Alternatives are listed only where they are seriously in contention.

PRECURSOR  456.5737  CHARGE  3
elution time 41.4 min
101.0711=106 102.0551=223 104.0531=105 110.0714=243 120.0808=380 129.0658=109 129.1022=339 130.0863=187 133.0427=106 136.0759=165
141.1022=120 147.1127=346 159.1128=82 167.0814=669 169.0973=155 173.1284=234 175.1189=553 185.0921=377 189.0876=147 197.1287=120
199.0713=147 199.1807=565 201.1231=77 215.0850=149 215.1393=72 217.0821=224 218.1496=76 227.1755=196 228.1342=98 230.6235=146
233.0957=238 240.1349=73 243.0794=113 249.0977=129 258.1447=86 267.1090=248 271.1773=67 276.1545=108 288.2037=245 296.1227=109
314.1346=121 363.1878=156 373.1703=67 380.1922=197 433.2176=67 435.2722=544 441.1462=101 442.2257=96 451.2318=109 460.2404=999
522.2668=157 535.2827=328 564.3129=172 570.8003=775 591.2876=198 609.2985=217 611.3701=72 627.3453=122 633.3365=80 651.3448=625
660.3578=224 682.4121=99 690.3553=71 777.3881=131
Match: EHIAASVSIPSEK (90%)
Formula: C59H98N16O21
Mass error: -7.3 ppm
Bonds covered: 10 of 12
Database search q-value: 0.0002
Protein match: Large proline-rich protein BAG6 (Bag6, Q9Z1R2)
Location: 44-56
Precursor neutral mass: 1366.699 Da
Order not fixed by the main ion series: E1-H2, S8-I9
Fragment ions: y1 = 147.11; y2 = 276.15; y3 = 363.19; y4 = 460.24; y4++ = 230.62; y6 = 660.36; b2 = 267.11; b3 = 380.19; b4 = 451.23; b5 = 522.27; b6 = 609.30; y1-H2O = 129.10; y1-NH3 = 130.09; y2-H2O = 258.14; y4-H2O = 442.23; b2-H2O = 249.10; b4-H2O = 433.22; b6-H2O = 591.29; b7-H2O = 690.36; b8-H2O = 777.39; a1 = 102.06; internal PSE-H2O = 296.12; internal PSE = 314.13; H immonium = 110.07

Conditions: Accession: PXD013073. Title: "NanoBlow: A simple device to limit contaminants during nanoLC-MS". Derived from Mus musculus. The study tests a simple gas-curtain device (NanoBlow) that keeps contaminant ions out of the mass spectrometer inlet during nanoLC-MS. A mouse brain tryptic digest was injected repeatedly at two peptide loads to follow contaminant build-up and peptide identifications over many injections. The sample: material: brain tryptic digest; dose: 100 ng peptide injected. The proteins were cleaved with trypsin. Precursors were fragmented using HCD; instrument: Q Exactive.